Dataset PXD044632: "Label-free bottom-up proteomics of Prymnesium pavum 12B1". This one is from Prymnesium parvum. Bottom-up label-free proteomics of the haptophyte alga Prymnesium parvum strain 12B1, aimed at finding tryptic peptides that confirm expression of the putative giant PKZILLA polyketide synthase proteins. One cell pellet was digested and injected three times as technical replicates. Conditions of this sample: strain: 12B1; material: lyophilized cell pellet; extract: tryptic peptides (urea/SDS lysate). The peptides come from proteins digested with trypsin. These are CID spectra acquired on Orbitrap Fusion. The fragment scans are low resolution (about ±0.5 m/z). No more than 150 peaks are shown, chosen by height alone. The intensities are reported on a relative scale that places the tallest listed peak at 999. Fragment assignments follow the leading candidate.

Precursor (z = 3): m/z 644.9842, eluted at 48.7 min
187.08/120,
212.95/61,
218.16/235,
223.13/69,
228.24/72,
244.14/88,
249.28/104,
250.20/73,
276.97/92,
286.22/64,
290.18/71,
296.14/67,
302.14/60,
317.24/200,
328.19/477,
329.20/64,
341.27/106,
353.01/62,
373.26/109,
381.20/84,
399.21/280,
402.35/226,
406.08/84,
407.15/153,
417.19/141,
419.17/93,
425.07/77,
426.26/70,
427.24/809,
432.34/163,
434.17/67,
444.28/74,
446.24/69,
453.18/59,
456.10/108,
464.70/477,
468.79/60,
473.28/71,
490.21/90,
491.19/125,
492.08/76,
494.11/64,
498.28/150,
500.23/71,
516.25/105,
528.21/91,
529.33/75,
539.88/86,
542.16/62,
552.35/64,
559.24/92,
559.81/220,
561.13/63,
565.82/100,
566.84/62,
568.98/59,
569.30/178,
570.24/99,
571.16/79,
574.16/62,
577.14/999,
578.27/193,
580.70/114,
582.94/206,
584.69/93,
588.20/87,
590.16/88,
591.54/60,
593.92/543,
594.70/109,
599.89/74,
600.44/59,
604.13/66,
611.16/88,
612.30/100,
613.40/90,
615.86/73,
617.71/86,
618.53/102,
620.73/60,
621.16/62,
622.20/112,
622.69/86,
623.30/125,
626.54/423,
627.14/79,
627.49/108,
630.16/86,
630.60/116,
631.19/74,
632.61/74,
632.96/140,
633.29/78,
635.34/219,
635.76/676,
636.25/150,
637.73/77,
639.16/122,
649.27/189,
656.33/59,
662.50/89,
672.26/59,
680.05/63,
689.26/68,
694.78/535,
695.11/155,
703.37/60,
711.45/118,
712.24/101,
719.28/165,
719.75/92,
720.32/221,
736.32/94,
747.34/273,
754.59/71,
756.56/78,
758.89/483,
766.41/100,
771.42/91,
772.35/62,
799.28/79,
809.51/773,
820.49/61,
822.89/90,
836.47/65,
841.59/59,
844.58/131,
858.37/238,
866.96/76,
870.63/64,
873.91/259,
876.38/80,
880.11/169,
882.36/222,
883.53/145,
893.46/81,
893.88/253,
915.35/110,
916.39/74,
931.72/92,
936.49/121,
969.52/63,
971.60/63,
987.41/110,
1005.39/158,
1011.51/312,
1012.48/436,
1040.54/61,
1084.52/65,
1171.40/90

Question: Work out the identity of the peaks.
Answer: 218.16 -> y2, 402.35 -> y4, 464.70 -> y8++, 593.92 -> y10++, 694.78 -> y12++, 758.89 -> y13++, 809.51 -> y14++, 873.91 -> y15++, 931.72 -> y16++, 187.08 -> b2, 417.19 -> b4, 747.34 -> b7, 876.38 -> b8, 1005.39 -> b9, 559.81 -> b10++, 766.41 -> b13++, 822.89 -> b14++, 893.88 -> b16++, 528.21 -> b5-NH3, 858.37 -> b15++ or b8-H2O, 639.16 -> p-H2O+++

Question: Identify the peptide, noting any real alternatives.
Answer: ADETKSDEELRQELAAK
Est. probability: 0.99